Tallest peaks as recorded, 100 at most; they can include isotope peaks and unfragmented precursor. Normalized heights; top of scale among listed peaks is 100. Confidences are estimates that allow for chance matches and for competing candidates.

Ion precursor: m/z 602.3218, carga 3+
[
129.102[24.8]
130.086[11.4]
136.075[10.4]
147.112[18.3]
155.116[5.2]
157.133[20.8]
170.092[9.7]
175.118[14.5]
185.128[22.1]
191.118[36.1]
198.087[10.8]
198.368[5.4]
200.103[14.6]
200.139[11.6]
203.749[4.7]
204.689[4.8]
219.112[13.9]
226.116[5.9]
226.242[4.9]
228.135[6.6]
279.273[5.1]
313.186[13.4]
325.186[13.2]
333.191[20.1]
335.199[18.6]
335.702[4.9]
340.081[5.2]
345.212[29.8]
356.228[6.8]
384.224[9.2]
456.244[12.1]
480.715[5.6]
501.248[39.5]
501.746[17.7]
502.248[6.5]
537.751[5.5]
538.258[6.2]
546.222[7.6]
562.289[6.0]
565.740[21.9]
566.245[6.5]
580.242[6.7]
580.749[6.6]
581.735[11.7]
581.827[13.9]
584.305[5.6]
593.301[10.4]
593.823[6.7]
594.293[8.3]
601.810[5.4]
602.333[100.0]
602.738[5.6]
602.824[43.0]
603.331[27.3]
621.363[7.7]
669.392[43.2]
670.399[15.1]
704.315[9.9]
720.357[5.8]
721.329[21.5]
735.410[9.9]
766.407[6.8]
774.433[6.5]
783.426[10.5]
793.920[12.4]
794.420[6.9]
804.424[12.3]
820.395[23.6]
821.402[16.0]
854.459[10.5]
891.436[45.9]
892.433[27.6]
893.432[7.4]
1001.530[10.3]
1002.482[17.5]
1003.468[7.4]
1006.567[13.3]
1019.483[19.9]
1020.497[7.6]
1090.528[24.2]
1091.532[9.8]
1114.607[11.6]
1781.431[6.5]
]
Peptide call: AFTENKLFANPVQPTK
Estimated confidence: 99%
Modifications: none
Molecular formula: C83H129N21O24
Calculated mass: 1803.9519 Da
Intensity explained: 29%
Backbone bonds with an ion: 8 of 15
Source protein: Histidine--tRNA ligase (hisS, A0ABM5LZI4)
Protein positions: 89-104
Species: Bacillus atrophaeus
Order not shown by the fragments: A1-F2, T3-K6, P11-Q13, P14-T15
Peak identities: 129.10 y1-H2O, 130.09 y1-NH3, 147.11 y1, 191.12 a2, 219.11 b2, 228.14 y4-H2O++, 325.19 PVQ internal, 335.20 y6++, 335.70 y6++ isotope, 345.21 y3, 356.23 NKL internal, 456.24 y4-NH3, 546.22 b5-NH3, 669.39 y6, 670.40 y6 isotope, 766.41 y7-NH3, 783.43 y7, 793.92 y14++, 794.42 y14++ isotope, 804.42 b7, 854.46 y8, 1001.53 y9, 1114.61 y10
Likely interfering peptide: IAQAVQEMWK (2+), giving 185.13 b2, 313.19 b3, 333.19 y2, 384.22 b4, 721.33 y5, 820.40 y6, 891.44 y7, 1090.53 y9

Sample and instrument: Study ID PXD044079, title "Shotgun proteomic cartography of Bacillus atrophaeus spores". Sampled organism(s): Bacillus atrophaeus ATCC 9372. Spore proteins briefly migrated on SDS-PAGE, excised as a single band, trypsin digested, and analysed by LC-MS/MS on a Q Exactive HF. Sample conditions: strain: ATCC 9372; material: spores; extract: SDS-PAGE single band, trypsin digest. Enzyme: trypsin. Data acquired on Q Exactive HF.